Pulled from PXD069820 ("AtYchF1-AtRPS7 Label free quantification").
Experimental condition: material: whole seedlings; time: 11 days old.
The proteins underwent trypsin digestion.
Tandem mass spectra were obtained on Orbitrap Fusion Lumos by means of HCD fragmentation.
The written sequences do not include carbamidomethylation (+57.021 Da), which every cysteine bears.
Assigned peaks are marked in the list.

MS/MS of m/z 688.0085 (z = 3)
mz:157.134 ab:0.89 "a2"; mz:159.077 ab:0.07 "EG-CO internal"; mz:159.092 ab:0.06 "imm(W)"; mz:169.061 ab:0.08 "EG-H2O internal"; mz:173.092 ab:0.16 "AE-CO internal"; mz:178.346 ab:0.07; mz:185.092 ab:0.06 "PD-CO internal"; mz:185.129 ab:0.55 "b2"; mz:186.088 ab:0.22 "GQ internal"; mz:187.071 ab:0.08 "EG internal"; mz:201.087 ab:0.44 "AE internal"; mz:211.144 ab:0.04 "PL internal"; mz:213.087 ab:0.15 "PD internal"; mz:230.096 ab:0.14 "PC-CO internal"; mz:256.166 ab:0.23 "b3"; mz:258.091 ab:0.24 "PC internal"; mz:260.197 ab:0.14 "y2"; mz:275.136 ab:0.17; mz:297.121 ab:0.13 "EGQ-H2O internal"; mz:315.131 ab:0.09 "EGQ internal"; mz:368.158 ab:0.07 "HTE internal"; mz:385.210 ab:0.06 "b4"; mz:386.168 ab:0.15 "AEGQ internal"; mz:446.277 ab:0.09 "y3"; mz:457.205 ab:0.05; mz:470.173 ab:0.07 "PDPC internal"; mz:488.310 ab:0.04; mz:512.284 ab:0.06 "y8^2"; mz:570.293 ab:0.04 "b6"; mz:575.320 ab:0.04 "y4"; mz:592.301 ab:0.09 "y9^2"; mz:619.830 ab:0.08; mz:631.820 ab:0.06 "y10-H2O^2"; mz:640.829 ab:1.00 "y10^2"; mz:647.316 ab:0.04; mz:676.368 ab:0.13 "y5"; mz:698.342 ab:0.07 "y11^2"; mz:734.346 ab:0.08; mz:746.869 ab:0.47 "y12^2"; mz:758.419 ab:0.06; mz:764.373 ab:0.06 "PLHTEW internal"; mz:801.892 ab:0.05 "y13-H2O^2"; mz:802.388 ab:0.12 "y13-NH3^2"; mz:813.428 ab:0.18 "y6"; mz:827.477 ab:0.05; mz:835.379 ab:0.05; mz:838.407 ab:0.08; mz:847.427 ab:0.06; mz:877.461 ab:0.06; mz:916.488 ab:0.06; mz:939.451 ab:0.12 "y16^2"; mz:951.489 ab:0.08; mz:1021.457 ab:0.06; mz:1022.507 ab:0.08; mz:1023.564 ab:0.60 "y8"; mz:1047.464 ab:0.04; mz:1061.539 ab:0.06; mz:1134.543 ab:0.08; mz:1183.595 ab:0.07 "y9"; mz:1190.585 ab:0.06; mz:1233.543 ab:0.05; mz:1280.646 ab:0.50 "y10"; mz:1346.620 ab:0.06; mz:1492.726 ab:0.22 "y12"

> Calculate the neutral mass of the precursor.
2061.004 Da, found by subtracting 1.00728 from the m/z and multiplying the difference by 3.

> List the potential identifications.
#1 AIAEGQPDPCPLHTEWLK, 0.99